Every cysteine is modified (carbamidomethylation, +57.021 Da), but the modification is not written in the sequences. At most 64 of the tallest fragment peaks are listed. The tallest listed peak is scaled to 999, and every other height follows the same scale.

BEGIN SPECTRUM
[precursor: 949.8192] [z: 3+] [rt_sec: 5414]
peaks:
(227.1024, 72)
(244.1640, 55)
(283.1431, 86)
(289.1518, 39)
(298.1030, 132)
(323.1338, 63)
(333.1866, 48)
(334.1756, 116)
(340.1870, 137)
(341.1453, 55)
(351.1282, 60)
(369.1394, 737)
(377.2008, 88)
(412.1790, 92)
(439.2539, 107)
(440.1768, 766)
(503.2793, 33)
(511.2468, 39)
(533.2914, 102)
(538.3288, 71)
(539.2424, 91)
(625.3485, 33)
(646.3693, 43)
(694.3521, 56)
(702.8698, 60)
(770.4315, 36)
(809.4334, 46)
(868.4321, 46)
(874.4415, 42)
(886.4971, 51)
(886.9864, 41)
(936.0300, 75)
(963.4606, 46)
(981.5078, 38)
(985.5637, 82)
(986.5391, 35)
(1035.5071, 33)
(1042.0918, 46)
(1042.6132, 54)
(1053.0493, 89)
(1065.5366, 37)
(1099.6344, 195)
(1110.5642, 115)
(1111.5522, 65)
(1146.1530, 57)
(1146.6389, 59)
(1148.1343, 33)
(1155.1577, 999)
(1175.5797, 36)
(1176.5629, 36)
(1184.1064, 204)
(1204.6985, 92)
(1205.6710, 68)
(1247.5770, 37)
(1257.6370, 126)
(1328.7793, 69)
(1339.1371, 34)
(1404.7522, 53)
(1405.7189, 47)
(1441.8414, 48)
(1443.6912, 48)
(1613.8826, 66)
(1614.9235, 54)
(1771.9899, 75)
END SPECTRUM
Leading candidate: GLYFFDNSFRPVPLEQQYIGVTEK
Confidence: probable
Modified residues: none
Elemental formula: C134H195N31O38
Calculated mass: 2846.4279 Da
Error: +2.8 ppm
Bond coverage: 11 of 23
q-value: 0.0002
Order not shown by the fragments: G1-Y3, N7-R10, P11-V12, P13-E15, G20-V21, T22-K24
Peak assignments: 377.2008 [y3 +TEK], 533.2914 [y5 +GV], 646.3693 [y6 +I], 809.4334 [y7 +Y], 1065.5366 [y9 +QQ], 1404.7522 [y12 +PLE], 702.8698 [y12^2], 1053.0493 [y18^2], 1110.5642 [y19^2 +D], 1184.1064 [y20^2 +F], 1257.6370 [y21^2 +F], 334.1756 [b3 +GLY], 1247.5770 [b10], 1443.6912 [b12 +PV], 694.3521 [y12-NH3^2], 1175.5797 [y20-NH3^2]

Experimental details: Peptides were generated by digestion with trypsin. Fragment spectra were generated by HCD and measured on Q Exactive HF-X.